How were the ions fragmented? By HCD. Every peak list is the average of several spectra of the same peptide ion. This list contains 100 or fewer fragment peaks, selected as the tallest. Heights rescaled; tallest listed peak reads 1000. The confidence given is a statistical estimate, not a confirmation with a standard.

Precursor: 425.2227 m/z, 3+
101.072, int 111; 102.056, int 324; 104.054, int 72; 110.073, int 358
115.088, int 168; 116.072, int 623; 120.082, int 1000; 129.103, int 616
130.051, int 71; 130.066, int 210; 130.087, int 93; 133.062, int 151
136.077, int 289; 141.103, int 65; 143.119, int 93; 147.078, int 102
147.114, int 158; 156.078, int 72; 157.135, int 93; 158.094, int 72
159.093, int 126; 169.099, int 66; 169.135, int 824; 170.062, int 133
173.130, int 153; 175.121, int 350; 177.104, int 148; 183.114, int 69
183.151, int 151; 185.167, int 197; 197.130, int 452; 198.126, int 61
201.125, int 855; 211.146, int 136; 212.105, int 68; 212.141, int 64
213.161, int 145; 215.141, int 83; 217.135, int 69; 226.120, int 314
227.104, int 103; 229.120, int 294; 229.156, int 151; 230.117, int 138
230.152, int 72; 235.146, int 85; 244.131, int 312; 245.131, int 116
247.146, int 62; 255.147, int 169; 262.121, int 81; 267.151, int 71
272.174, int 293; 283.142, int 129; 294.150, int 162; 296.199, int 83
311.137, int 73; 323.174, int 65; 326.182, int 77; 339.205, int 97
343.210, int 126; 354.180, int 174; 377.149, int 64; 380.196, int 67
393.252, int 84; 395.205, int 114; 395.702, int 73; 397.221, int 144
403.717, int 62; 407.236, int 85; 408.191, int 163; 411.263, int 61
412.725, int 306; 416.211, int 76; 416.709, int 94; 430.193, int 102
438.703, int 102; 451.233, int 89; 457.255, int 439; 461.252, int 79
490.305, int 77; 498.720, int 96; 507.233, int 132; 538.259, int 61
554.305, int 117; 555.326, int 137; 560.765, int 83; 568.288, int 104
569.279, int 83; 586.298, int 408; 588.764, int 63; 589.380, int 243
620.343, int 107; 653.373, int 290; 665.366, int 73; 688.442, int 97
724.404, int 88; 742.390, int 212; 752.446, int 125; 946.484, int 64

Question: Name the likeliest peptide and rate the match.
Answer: DLVGFGVENAPR
Confidence: confident
Not ruled out: -

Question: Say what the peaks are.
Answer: y(1) 175.121, y(2) 272.174, y(3) 343.210, y(4) 457.255, y(5) 586.298, y(7) 742.390, y(9) 946.484, b(2) 229.120, y(1)-17 158.094, y(2)-17 255.147, y(3)-17 326.182, y(5)-18 568.288, a(2) 201.125, internal GFG 262.121, internal NAP 283.142, imm E 102.056, imm F 120.082